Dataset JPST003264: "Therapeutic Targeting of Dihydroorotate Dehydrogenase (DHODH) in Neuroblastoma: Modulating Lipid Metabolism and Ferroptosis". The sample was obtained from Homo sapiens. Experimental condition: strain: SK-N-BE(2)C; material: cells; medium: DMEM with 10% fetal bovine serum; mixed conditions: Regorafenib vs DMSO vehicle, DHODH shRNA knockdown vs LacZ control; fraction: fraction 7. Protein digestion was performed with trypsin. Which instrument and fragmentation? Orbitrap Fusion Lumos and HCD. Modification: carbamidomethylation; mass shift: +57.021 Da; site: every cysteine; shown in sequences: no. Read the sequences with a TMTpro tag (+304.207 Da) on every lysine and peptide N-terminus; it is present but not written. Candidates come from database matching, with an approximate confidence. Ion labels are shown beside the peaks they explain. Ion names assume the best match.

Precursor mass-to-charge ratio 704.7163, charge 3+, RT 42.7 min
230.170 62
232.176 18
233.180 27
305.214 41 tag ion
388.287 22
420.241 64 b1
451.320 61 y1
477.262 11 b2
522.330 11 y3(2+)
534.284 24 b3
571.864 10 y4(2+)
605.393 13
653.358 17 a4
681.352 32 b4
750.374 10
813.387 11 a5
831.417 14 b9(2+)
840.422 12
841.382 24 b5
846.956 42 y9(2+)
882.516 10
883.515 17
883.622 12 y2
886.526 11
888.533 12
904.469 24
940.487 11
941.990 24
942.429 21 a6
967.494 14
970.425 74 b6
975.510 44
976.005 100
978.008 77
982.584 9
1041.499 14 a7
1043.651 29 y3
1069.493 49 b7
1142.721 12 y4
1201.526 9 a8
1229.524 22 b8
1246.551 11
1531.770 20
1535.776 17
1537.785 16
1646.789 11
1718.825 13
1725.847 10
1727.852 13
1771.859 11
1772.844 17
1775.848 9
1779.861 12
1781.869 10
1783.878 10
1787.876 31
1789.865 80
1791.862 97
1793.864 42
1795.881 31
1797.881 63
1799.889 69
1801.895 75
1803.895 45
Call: DGGFCEVCKK
P(correct): 99%
Modified residues: only the fixed ones
Formula: C73[13C]21H153N17[15N]6O26S2
Mass error: -2.6 ppm
Bonds covered: 9 of 9
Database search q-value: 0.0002
Protein match: Prosaposin (PSAP, P07602)
Position in protein: 405-414
Taxon: Homo sapiens
Measured neutral mass: 2111.127 Da
Order not fixed by the main ion series: none